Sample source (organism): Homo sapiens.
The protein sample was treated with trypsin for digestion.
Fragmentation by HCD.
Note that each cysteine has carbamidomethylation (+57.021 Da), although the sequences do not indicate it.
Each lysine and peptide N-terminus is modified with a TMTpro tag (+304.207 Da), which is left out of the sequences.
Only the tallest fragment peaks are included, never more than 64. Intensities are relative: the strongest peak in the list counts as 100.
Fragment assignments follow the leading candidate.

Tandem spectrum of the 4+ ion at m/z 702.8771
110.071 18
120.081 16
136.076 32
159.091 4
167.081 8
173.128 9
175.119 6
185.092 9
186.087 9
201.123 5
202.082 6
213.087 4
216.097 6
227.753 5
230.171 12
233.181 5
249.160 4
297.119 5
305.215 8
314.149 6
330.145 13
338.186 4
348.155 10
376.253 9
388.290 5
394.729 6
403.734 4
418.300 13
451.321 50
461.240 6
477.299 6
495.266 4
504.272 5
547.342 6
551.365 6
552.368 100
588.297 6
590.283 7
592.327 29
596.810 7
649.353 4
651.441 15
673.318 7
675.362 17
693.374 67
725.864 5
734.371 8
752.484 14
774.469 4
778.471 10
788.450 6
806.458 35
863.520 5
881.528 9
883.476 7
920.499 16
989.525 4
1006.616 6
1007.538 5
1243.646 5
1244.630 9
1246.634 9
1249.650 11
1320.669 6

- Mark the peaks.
  immonium F (120.081), immonium Y (136.076), int(PS-H2O) (167.081), int(TV-CO) (173.128), int(PS) (185.092), int(QG) (186.087), int(TV) (201.123), int(NS) (202.082), int(SQ) (216.097), tag ion (305.215), int(QGQ) (314.149), int(PSY-H2O) (330.145), int(PSY) (348.155), b1+ (376.253), y1+ (451.321), int(PSYL) (461.240), b2+ (477.299), y2+ (552.368), int(PSYLE) (590.283), b3+ (592.327), y3+ (651.441), b4-H2O+ (675.362), b4+ (693.374), y4+ (752.484), b5-H2O+ (788.450), b5+ (806.458), y5-H2O+ (863.520), y5+ (881.528), b6+ (920.499), b7-H2O+ (989.525), b7+ (1007.538), b10+ (1320.669)

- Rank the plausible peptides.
  ATDTINSQGQFPSYLETVTK, probability 99%